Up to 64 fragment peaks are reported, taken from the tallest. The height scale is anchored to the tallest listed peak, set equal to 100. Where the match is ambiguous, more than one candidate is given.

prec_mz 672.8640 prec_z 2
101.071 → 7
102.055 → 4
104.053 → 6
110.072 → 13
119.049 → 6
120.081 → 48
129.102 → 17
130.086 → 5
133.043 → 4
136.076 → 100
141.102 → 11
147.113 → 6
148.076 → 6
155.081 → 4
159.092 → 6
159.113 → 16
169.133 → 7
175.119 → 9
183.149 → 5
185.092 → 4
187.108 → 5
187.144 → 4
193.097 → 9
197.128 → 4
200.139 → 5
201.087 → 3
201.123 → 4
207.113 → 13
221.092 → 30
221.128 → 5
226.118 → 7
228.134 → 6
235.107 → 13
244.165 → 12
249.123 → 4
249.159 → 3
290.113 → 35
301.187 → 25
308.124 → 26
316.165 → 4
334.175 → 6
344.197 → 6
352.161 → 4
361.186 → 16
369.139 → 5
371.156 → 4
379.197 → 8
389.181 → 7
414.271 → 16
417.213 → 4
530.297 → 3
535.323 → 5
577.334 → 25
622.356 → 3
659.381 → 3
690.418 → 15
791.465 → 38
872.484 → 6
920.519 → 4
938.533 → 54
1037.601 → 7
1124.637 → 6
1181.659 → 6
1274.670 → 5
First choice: YGSVFTIYLGPK [99%]
Chemical formula: C66H97N13O17
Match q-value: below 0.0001
Precursor neutral mass: 1343.713 Da
Identified fragments: 136.08 is Imm-Y, 938.53 is y_8, 120.08 is Imm-F, 791.47 is y_7, 290.11 is b_3-18, 221.09 is b_2, 308.12 is b_3, 301.19 is y_3, 577.33 is y_5, 129.10 is y_1-18, 159.11 is internal SV-28, 414.27 is y_4, 690.42 is y_6, 244.17 is y_2, 193.10 is a_2, 1037.60 is y_9, 389.18 is b_4-18, 147.11 is y_1, 1181.66 is y_11, 334.18 is internal SVF, 1124.64 is y_10, 187.11 is internal SV, 221.13 is internal FT-28, 130.09 is y_1-17, 249.12 is internal FT, 920.52 is y_8-18, 316.17 is internal SVF-18, 155.08 is internal GP

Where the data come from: The sample comes from Dicentrarchus labrax. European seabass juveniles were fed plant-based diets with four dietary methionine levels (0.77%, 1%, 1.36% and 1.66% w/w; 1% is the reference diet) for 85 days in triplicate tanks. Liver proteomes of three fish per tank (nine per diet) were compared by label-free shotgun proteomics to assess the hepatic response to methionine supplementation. Recorded for this sample: material: liver; time: 85 days of feeding. The protease here was trypsin. Instrument = Q Exactive.